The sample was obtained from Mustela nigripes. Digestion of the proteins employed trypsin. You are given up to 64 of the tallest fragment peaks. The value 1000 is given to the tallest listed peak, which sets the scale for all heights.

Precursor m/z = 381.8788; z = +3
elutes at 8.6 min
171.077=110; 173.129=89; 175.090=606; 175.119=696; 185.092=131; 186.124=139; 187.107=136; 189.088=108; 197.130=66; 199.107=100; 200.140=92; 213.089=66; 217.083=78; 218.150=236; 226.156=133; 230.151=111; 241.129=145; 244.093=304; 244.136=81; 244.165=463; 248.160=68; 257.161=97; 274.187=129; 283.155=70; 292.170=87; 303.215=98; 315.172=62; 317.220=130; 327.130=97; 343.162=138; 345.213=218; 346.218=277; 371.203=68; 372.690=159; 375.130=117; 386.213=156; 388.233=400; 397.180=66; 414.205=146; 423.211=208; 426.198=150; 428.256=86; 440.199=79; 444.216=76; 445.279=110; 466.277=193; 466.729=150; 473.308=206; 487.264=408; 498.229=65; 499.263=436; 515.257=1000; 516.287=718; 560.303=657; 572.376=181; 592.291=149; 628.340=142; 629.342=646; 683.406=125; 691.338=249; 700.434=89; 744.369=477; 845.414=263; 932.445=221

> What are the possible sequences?
TRQEIQNVR
Estimated probability: 0.99

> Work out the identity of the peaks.
y1 (175.119); b2-17 (241.129); y2-17 (257.161); y2 (274.187); y3-17 (371.203); b3 (386.213); y3 (388.233); a4 (487.264); b4-17 (498.229); y4-17 (499.263); b4 (515.257); y4 (516.287); b5 (628.340)
Probable co-eluting peptide: AAASTDYYKR, charge 3, m/z 382.52; its peaks: y2 (303.215); y3 (466.277); y4 (629.342); y5 (744.369); y6 (845.414); y7 (932.445)